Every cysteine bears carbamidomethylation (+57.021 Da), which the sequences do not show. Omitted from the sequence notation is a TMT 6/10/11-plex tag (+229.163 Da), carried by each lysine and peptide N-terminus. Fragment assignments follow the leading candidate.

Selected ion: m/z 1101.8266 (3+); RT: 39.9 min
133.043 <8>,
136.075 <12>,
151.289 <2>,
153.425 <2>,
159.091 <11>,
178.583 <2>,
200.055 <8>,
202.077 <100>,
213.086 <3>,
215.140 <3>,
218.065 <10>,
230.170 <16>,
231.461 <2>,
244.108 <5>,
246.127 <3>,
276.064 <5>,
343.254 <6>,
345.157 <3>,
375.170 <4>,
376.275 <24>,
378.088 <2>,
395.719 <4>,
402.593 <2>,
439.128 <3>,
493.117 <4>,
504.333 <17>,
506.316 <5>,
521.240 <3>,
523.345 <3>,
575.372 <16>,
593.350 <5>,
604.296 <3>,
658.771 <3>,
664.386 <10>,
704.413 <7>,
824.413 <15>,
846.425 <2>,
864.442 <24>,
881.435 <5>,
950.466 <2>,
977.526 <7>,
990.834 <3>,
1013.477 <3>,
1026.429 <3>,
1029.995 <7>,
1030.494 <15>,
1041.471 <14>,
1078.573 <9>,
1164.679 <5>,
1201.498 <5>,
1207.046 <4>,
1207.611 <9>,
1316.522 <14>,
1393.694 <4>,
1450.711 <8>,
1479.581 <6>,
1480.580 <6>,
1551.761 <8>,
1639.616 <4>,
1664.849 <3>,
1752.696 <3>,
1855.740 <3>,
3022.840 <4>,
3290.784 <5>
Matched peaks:
mz,ion
864.442,y5+
376.275,y1+
504.333,y2+
230.170,intact tag
575.372,y3+
824.413,b5+
1316.522,b9+
1041.471,b7+
136.075,imm Y
159.091,imm W
664.386,b4+
1207.611,y8+
1078.573,y7+
1551.761,y11+
133.043,imm C(cam)
1450.711,y10+
977.526,y6+
704.413,y4+
1480.580,b10+ isotope
343.254,b1+
1479.581,b10+
593.350,b3+
276.064,int. CD
244.108,int. GW
881.435,b6+
506.316,b2+
1201.498,b8+
1639.616,b11+
1393.694,y9+
375.170,int. CIT
493.117,int. GCCD
1664.849,y12+
1752.696,b12+
439.128,int. CDY
345.157,int. TGW
215.140,int. IT
1013.477,a7+
378.088,int. CGC
846.425,y5-H2O+
Assignment: LYSACGCCDYCITGWETLCEAQK
Estimated confidence: 99%
Other contenders: none
Theoretical neutral mass: 3302.4580 Da | Backbone bonds with an ion: 22 of 22 | Precursor neutral mass: 3302.458 Da | Specificity: one end was not made by the enzyme | Order not fixed by the main ion series: none

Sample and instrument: Source species: Chryseobacterium sp. P567. Protease used: trypsin. Fragmentation was carried out by HCD, with Orbitrap Exploris 480 as the instrument.